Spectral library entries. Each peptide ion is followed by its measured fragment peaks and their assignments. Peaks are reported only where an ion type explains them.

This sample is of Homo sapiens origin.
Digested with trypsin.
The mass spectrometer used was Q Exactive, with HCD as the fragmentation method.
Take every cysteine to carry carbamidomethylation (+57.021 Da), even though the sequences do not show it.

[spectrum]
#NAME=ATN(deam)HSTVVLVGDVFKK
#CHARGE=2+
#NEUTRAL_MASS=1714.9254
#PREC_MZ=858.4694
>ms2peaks
1. 110.071|127 = imm. H
2. 120.081|106 = imm. F
3. 129.102|689 = y1-H2O
4. 147.112|101 = y1
5. 225.098|284 = internal HS
6. 253.093|91 = internal N(deam)H
7. 272.123|93 = internal VGD
8. 275.207|270 = y2
9. 276.170|264 = internal FK
10. 397.182|161 = a4
11. 407.167|179 = b4-H2O
12. 422.275|249 = y3
13. 425.177|418 = b4
14. 494.198|104 = b5-H2O
15. 512.206|138 = b5
16. 521.343|278 = y4
17. 595.244|143 = b6-H2O
18. 613.255|102 = b6
19. 636.369|72 = y5
20. 684.327|67 = a7
21. 693.391|435 = y6
22. 694.313|261 = b7-H2O
23. 705.907|136 = y13-H2O++
24. 712.323|192 = b7
25. 714.911|315 = y13++
26. 763.422|105 = y14-H2O++
27. 772.426|260 = y14++
28. 792.459|322 = y7
29. 793.381|136 = b8-H2O
30. 811.393|226 = b8
31. 813.943|64 = y15-H2O++
32. 822.948|95 = y15++
33. 849.462|600 = prec-H2O++
34. 905.542|486 = y8
35. 906.458|87 = b9-H2O
36. 924.476|234 = b9
37. 1004.610|605 = y9
38. 1023.543|219 = b10
39. 1103.678|297 = y10
40. 1195.593|149 = b12
41. 1204.727|426 = y11
42. 1291.758|1000 = y12
43. 1294.660|132 = b13
44. 1441.725|92 = b14
Estimated confidence: 99%

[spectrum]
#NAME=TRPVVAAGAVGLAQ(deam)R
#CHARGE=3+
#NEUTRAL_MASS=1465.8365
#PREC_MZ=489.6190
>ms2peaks
1. 101.072|16 = internal AG-CO
2. 112.087|15 = imm. R-NH3
3. 129.066|20 = internal AG
4. 129.102|41 = internal VG-CO
5. 143.118|61 = internal VA-CO
6. 157.097|19 = internal VG
7. 158.092|24 = y1-NH3
8. 169.134|22 = internal PV-CO
9. 171.112|36 = internal VA
10. 175.119|166 = y1
11. 197.128|32 = internal PV
12. 200.103|42 = internal AAG
13. 201.087|24 = internal AQ(deam)
14. 241.129|25 = b2-NH3
15. 242.150|22 = internal VAA
16. 258.156|26 = b2
17. 287.134|30 = y2-NH3
18. 304.161|37 = y2
19. 312.694|84 = b6++
20. 322.690|26 = y6++
21. 348.213|95 = b7++
22. 358.171|46 = y3-NH3
23. 375.198|157 = y3
24. 376.724|157 = b8++
25. 412.242|34 = b9++
26. 426.282|20 = a4
27. 454.276|87 = b4
28. 525.351|41 = a5
29. 528.277|24 = y5-NH3
30. 545.303|1000 = y5
31. 553.344|195 = b5
32. 596.389|48 = a6
33. 624.381|329 = b6
34. 644.371|325 = y6
35. 667.424|47 = a7
36. 695.418|74 = b7
37. 715.408|73 = y7
38. 724.441|22 = a8
39. 752.439|437 = b8
40. 772.429|241 = y8
41. 795.480|218 = a9
42. 823.476|502 = b9
43. 843.465|64 = y9
44. 914.503|26 = y10
45. 979.567|50 = b11
Estimated confidence: 99%